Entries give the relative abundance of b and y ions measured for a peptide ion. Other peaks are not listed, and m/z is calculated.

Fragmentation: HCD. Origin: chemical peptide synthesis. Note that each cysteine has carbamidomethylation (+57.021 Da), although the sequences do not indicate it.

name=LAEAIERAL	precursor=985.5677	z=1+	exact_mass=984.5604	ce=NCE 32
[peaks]
185.128,"18" b2
314.171,"29" b3
359.240,"42" y3
385.208,"64" b4
488.283,"7" y4
498.292,"17" b5
627.335,"9" b6
672.404,"64" y6
783.436,"54" b7
854.473,"21" b8
872.484,"100" y8

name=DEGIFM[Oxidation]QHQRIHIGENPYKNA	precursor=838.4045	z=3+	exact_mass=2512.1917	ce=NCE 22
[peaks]
204.098,"26" y2
245.077,"9" b2
302.098,"26" b3
332.193,"27" y3
415.182,"12" b4
592.309,"17" y5
686.327,"13" b11²⁺
706.352,"20" y6
706.376,"20" y12²⁺
754.857,"35" b12²⁺
770.405,"10" y13²⁺
811.399,"57" b13²⁺
892.416,"16" y8
902.964,"11" y15²⁺
904.431,"14" b15²⁺
961.452,"53" b16²⁺
976.481,"10" y16²⁺
1005.500,"10" y9
1009.979,"8" b17²⁺
1050.016,"37" y17²⁺
1091.510,"100" b18²⁺
1135.068,"18" y19²⁺
1155.558,"39" b19²⁺

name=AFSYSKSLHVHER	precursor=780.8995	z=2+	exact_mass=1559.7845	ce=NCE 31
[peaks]
175.119,"26" y1
219.113,"30" b2
304.162,"14" y2
306.145,"37" b3
439.236,"3" y7²⁺
441.220,"51" y3
469.208,"2" b4
503.283,"14" y8²⁺
540.289,"34" y4
546.799,"29" y9²⁺
556.240,"6" b5
628.331,"33" y10²⁺
671.847,"74" y11²⁺
677.348,"59" y5
684.335,"4" b6
693.844,"2" b12²⁺
745.381,"21" y12²⁺
771.367,"12" b7
790.432,"33" y6
877.464,"100" y7
884.451,"7" b8
1005.559,"38" y8
1021.510,"11" b9
1092.591,"58" y9
1120.579,"14" b10
1255.654,"17" y10
1257.637,"5" b11
1342.686,"24" y11
1386.680,"7" b12

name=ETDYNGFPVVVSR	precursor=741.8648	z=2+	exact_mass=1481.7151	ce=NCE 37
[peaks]
175.119,"12" y1
231.098,"3" b2
262.151,"15" y2
328.708,"2" y6²⁺
346.124,"7" b3
361.219,"13" y3
460.288,"12" y4
509.188,"1" b4
559.356,"5" y5
623.231,"1" b5
656.409,"100" y6
680.252,"1" b6
803.477,"13" y7
860.499,"40" y8
974.542,"28" y9
1137.605,"8" y10
1252.632,"6" y11

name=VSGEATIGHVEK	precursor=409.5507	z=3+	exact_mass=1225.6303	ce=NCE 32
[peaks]
147.113,"28" y1
187.108,"26" b2
256.645,"2" y4²⁺
276.155,"19" y2
285.156,"3" y5²⁺
341.698,"8" y6²⁺
375.224,"27" y3
392.222,"8" y7²⁺
427.740,"12" y8²⁺
512.283,"24" y4
520.772,"5" y10²⁺
545.257,"1" b6
564.288,"5" y11²⁺
569.304,"100" y5
682.388,"56" y6
783.436,"70" y7
852.421,"3" b9
854.473,"62" y8
983.516,"6" y9
1040.537,"2" y10